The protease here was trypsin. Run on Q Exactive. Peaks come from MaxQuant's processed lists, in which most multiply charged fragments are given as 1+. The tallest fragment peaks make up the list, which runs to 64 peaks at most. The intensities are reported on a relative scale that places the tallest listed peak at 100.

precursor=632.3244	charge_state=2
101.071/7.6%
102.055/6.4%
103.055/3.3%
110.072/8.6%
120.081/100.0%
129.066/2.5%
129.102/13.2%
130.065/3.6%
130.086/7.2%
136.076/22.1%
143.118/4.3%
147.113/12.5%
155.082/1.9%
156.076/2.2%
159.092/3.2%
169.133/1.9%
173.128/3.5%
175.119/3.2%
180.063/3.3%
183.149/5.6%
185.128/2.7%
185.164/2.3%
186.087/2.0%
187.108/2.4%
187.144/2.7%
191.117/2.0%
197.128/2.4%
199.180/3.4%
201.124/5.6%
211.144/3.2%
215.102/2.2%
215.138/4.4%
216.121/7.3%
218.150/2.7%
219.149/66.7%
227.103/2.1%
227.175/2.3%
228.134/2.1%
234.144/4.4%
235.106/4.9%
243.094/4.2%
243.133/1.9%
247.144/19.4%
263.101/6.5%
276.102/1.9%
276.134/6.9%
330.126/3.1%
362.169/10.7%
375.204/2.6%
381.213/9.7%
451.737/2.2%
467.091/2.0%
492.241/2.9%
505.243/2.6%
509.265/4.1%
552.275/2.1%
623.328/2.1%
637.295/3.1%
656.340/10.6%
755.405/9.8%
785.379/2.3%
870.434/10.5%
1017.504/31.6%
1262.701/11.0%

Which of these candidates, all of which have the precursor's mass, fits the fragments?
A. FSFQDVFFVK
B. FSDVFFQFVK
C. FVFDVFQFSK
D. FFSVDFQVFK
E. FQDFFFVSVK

FVFDVFQFSK, option C. Count of matched b and y ions: 2 for A, 2 for B, 8 for C, 1 for D and 2 for E.

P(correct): 0.99
Explained peaks: 101.071 -> imm Q | 120.081 -> imm F | 129.102 -> y1-H2O | 130.086 -> y1-NH3 | 147.113 -> y1 | 187.108 -> DV-CO internal | 215.102 -> DV internal | 219.149 -> a2 | 234.144 -> y2 | 235.106 -> FS internal | 247.144 -> b2 | 263.101 -> FD internal | 276.134 -> FQ internal | 362.169 -> VFD internal | 375.204 -> VFQ internal | 381.213 -> y3 | 492.241 -> y4-NH3 | 656.340 -> y5 | 755.405 -> y6 | 870.434 -> y7 | 1017.504 -> y8